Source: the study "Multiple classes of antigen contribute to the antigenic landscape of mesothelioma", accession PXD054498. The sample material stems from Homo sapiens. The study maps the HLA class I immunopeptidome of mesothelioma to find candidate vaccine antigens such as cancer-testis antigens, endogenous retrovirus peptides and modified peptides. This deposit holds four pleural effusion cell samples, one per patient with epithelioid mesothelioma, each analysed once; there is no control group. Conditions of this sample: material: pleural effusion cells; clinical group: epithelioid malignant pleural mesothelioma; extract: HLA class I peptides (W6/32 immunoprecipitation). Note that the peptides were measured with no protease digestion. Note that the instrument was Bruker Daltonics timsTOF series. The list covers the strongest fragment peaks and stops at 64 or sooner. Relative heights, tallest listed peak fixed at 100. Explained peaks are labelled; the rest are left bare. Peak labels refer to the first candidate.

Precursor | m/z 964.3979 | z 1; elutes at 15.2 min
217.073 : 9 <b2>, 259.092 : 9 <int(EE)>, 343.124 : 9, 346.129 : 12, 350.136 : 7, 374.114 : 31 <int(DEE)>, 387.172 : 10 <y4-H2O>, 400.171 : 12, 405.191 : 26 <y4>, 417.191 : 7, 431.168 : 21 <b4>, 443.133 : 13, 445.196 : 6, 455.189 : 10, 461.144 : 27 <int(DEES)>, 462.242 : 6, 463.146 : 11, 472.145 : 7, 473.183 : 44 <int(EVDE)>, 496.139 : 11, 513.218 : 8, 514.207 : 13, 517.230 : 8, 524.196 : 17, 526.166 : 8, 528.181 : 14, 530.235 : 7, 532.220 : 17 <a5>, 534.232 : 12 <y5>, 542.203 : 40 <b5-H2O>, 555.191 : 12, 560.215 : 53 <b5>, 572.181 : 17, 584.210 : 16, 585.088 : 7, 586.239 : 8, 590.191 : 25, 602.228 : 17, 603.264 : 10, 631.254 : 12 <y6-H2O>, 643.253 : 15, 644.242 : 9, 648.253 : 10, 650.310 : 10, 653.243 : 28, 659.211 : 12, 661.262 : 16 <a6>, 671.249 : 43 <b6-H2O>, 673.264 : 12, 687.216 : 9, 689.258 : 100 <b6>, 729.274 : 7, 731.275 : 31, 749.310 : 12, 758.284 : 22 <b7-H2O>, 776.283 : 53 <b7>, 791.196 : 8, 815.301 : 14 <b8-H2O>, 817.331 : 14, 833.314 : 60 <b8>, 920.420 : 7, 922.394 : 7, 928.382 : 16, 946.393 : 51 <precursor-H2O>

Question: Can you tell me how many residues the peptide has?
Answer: Residue count: 9.

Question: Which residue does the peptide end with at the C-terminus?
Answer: Leucine or isoleucine, i.e. L/I.

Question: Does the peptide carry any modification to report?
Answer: No, there is none to report.

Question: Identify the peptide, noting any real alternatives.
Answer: {"SEVDEESGL": "99%"}

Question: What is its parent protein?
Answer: Zinc finger protein 638 (ZNF638, Q14966), residues 1882 to 1890.

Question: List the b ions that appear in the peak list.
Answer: b2, b4, b5, b6, b7 and b8.